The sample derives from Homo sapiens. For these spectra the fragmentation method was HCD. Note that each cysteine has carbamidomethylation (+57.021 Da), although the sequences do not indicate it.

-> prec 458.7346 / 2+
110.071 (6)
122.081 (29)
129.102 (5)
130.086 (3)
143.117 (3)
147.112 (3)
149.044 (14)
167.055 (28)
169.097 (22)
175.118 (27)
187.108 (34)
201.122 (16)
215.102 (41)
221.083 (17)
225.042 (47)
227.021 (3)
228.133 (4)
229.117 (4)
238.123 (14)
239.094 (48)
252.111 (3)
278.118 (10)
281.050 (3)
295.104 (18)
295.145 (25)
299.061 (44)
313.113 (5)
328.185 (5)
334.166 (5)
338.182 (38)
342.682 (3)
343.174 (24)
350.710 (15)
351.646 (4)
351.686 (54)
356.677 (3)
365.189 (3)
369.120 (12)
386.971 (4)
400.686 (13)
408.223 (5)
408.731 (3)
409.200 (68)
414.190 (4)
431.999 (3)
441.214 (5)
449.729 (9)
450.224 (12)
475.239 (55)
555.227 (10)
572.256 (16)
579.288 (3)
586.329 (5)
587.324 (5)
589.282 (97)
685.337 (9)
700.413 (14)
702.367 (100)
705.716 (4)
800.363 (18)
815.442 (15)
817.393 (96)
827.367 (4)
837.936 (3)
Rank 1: VDLNHYR
Probability correct: 99%
Modifications: none
Calculated monoisotopic mass: 915.4563 Da
Intensity explained: 64%
Protein match: Protein phosphatase 1 regulatory subunit 7 (PPP1R7, Q15435)
Location: 81-87
Protein's organism: Homo sapiens
Precursor neutral mass: 915.455 Da
Residues the ladder does not order: none
Ions assigned:
imm H 110.071
y1 175.118
a2 187.108
internal DL-CO 201.122
b2 215.102
internal LN 228.133
internal DL 229.117
y4^2+ 295.145
b3 328.185
y2 338.182
y5-NH3^2+ 343.174
y5^2+ 351.686
internal LNH 365.189
y6-NH3^2+ 400.686
y6^2+ 409.200
p-H2O^2+ 449.729
p-NH3^2+ 450.224
y3 475.239
y4-NH3 572.256
b5 579.288
y4 589.282
y5-NH3 685.337
y5 702.367
y6-NH3 800.363
y6 817.393